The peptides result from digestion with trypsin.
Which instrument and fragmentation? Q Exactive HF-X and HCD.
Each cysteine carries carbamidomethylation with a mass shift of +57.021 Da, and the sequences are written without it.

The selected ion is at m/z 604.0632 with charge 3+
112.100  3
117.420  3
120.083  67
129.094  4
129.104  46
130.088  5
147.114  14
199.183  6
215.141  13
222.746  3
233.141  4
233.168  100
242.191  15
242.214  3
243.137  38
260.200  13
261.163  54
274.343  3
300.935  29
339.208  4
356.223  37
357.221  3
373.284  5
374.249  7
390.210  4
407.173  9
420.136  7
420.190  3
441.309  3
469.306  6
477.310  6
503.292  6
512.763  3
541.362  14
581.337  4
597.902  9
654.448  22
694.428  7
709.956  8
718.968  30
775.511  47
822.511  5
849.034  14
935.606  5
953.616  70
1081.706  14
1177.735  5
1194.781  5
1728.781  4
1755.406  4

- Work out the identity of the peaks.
  y1 147.11 | y2 260.20 | y3 373.28 | y8 953.62 | y8(2+) 477.31 | y9 1081.71 | y9(2+) 541.36 | y10 1194.78 | y10(2+) 597.90 | y11(2+) 654.45 | y12(2+) 718.97 | y13(2+) 775.51 | y14(2+) 849.03 | b2 261.16 | b3 374.25 | b4 503.29 | y1-18 129.10 | y1-17 130.09 | y2-18 242.19 | y8-18 935.61 | y12-18(2+) 709.96 | b10-18 1177.74 | a2 233.17 | int(LE-28) 215.14 | int(LE) 243.14 | int(PQI) 339.21 | int(LEL) 356.22 | int(FLE) 390.21 | int(LELL) 469.31 | int(PQILE) 581.34 | imm. F 120.08

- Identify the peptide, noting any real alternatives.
  LFLELLKPQILEILK (firm, 99%)

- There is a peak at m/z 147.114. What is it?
  mz=147.114; ion=y1; description=the last residue (K), charge 1+

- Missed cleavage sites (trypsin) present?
  The peptide contains none.